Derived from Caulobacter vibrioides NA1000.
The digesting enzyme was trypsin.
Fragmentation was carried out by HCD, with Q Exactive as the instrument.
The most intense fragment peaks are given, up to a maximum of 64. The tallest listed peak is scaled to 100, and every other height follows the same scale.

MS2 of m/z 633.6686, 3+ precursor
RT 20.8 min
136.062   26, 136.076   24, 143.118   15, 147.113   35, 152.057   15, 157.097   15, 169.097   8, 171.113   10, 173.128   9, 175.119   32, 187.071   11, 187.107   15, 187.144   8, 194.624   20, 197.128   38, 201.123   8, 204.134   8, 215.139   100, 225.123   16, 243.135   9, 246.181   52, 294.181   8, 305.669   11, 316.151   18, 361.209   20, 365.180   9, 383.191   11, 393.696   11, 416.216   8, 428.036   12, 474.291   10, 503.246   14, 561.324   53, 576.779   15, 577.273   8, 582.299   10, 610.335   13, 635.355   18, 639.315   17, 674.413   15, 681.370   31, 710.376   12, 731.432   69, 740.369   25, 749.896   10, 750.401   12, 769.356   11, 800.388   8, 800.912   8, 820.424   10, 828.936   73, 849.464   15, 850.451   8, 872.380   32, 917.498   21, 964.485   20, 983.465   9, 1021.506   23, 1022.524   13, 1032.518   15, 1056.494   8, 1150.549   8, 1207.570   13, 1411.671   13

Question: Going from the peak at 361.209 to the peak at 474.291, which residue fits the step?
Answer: Delta = 113.082; match: leucine or isoleucine (L/I) (residue mass 113.084).

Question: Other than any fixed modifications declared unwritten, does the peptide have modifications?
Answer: No, there is none to report.

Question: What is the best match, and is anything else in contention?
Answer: EIGTARAPADGEGLSIDVK, probability 99%

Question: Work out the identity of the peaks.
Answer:
internal-IG-CO: 143.118
y1: 147.113
internal-AP: 169.097
internal-IG: 171.113
internal-LS-CO: 173.128
internal-AD: 187.071
internal-LS: 201.123
a2: 215.139
b2-H2O: 225.123
b2: 243.135
y2: 246.181
b6-H2O(2+): 305.669
internal-SID: 316.151
y3: 361.209
b4-H2O: 383.191
y4: 474.291
y5: 561.324
b6-H2O: 610.335
y6: 674.413
b7-H2O: 681.370
y7: 731.432
y15(2+): 749.896
y15(2+) isotope: 750.401
y17-NH3(2+): 820.424
y17(2+): 828.936
b9-H2O: 849.464
b9-NH3: 850.451
y9: 917.498
b10-H2O: 964.485
b11-H2O: 1021.506
y10: 1032.518
b12-H2O: 1150.549
b13-H2O: 1207.570